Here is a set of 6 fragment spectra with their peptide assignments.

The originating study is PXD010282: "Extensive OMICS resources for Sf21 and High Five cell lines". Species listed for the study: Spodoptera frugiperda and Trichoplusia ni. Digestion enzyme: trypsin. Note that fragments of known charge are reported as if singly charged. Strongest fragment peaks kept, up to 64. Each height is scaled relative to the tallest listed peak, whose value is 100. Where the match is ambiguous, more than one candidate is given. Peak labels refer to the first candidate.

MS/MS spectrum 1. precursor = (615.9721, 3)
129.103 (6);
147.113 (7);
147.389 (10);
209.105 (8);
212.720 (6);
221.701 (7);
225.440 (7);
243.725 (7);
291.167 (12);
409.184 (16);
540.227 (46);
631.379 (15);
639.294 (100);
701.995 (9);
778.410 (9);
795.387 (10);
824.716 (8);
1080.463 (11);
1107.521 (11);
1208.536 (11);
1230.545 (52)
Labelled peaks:
y1-18: 129.103
y1: 147.113
b2: 209.105
y3: 291.167
b4: 409.184
b5: 540.227
y6: 631.379
b6: 639.294
y7: 778.410
b8: 795.387
Best hit: HAAEMVVGSGQM(+15.99)VLQSGK via the M+1 peak
Assignment confidence: 99%
Other possibilities: n/a
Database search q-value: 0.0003 | Protein: Pyrroline-5-carboxylate reductase (LOC113496805, A0A7E5VUL6) | Measured neutral mass: 1844.894 Da (M+1 peak)

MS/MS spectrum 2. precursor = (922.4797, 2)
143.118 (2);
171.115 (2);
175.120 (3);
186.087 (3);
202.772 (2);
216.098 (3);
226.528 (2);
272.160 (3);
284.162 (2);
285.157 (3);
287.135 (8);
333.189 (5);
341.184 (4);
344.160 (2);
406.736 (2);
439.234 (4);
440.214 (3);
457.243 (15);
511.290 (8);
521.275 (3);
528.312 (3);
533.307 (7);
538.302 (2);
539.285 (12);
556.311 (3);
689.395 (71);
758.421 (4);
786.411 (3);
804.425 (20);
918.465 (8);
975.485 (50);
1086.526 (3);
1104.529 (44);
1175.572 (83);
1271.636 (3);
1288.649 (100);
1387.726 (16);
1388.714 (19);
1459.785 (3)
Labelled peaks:
a2: 143.118
b2: 171.115
y1: 175.120
int(NA): 186.087
int(TN): 216.098
b3: 272.160
int(NAV): 285.157
int(TNA): 287.135
y3: 333.189
b5-18: 439.234
b5-17: 440.214
b5: 457.243
a6: 528.312
y5: 533.307
b6-18: 538.302
b6-17: 539.285
b6: 556.311
y7: 689.395
y8-18: 786.411
y8: 804.425
y9: 918.465
y10: 975.485
y11-18: 1086.526
y11: 1104.529
y12: 1175.572
y13-17: 1271.636
y13: 1288.649
y14: 1387.726
Best hit: GLTNAVLAEGNN(+0.98)GVSLASR
Assignment confidence: 99%
Other possibilities: n/a
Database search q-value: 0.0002 | Protein: Serine protease inhibitor 77Ba-like (LOC113499704, A0A7E5W6E1) | Measured neutral mass: 1842.945 Da

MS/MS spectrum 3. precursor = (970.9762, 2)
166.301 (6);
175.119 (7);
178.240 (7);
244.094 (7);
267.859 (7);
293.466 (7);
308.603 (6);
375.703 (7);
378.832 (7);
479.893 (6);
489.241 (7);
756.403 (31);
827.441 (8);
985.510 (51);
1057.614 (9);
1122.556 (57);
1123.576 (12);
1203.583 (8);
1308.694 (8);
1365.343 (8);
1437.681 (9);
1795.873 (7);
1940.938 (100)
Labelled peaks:
y1: 175.119
b3: 244.094
y5: 489.241
y8: 756.403
y9: 827.441
y11: 985.510
y12: 1122.556
parent: 1940.938
Best hit: N(+0.98)GALFESVHGTAPGIAGADR
Assignment confidence: 90%
Other possibilities: n/a
Protein: Isocitrate dehydrogenase [NAD] subunit, mitochondrial (LOC113493780, A0A7E5VH01) | Measured neutral mass: 1939.938 Da

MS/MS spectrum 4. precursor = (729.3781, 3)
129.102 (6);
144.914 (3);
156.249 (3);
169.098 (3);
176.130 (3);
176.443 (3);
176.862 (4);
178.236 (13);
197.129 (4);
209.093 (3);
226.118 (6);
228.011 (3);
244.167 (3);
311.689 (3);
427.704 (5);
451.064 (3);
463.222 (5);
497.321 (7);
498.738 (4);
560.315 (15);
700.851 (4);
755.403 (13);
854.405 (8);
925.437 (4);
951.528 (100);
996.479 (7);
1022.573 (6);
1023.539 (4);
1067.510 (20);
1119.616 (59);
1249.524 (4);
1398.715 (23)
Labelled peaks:
int(AP): 169.098
int(PV): 197.129
b2-17: 226.118
b8^2+: 427.704
b9^2+: 463.222
y4: 497.321
b10^2+: 498.738
y10^2+: 560.315
y6: 755.403
b8: 854.405
b9: 925.437
y8: 951.528
b10: 996.479
y9: 1022.573
b11: 1067.510
y10: 1119.616
Best hit: NKPQADAEAAAPAPVEEPKPR
Assignment confidence: 90%
Other possibilities: n/a
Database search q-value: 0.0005 | Protein: Protein CDV3 homolog (LOC113504094, A0A7E5WMP0) | Measured neutral mass: 2185.112 Da

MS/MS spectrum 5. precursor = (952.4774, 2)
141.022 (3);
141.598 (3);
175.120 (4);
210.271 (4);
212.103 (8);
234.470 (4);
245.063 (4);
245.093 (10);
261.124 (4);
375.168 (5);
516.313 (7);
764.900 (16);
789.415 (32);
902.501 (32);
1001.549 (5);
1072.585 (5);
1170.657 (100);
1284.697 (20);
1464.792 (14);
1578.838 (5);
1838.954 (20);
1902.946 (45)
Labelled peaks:
y1: 175.120
b2: 261.124
b3: 375.168
y4: 516.313
y7: 789.415
y8: 902.501
y9: 1001.549
y10: 1072.585
Best hit: YPNPM(+15.99)NPAVIGTDVIER via the M+2 peak
Assignment confidence: 90%
Other possibilities: n/a
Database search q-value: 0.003 | Measured neutral mass: 1902.940 Da (M+2 peak)

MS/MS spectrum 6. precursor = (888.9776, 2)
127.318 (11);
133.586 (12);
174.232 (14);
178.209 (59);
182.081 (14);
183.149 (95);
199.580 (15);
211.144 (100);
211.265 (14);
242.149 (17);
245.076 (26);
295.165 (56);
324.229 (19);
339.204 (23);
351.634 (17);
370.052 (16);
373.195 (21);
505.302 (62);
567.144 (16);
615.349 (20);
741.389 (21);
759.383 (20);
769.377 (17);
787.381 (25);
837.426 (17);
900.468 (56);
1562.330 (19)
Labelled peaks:
y1: 182.081
b2: 245.076
y2: 295.165
int(PIL): 324.229
int(IQP): 339.204
y4: 505.302
a7: 759.383
b7-18: 769.377
b7: 787.381
b8: 900.468
Best hit: EDLTQSLIMIQPILY
Assignment confidence: 90%
Other possibilities: n/a
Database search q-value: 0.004 | Measured neutral mass: 1775.941 Da